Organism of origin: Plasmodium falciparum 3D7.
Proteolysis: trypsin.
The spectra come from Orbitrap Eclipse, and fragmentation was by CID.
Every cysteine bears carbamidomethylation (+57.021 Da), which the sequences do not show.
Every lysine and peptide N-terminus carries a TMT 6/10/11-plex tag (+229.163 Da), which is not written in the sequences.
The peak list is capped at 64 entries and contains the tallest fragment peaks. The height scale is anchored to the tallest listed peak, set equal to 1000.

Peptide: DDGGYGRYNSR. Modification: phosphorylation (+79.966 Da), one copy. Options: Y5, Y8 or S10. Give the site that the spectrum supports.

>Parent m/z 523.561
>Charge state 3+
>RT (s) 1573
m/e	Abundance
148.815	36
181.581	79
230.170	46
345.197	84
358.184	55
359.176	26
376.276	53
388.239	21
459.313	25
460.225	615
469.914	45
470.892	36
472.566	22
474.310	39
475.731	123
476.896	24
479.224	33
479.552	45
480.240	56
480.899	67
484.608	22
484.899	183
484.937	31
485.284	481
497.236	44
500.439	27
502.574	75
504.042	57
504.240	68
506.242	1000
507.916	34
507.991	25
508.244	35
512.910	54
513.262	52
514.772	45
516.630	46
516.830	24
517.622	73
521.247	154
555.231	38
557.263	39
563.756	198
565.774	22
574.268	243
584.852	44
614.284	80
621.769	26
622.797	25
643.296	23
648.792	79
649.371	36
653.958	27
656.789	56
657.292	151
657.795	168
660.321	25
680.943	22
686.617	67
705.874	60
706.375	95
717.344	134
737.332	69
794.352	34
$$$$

The residue carrying it is S10: DDGGYGRYNS(ph)R. Supporting ion data: b8++ at 557.263 and b9++ at 614.284. Fit: S10, not Y8. Fits S10, not Y5: b7++ at 475.731, b9++ at 614.284 and b5 at 737.332.

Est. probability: 0.99
Fragment matches:
230.170,intact tag
345.197,b1
358.184,y3-H3PO4
460.225,b2
475.731,b7++
506.242,y9-H3PO4++
521.247,y4-H3PO4
555.231,y9++
557.263,b8++
563.756,y10-H3PO4++
574.268,b4
614.284,b9++
648.792,b10-H3PO4++
737.332,b5
794.352,b6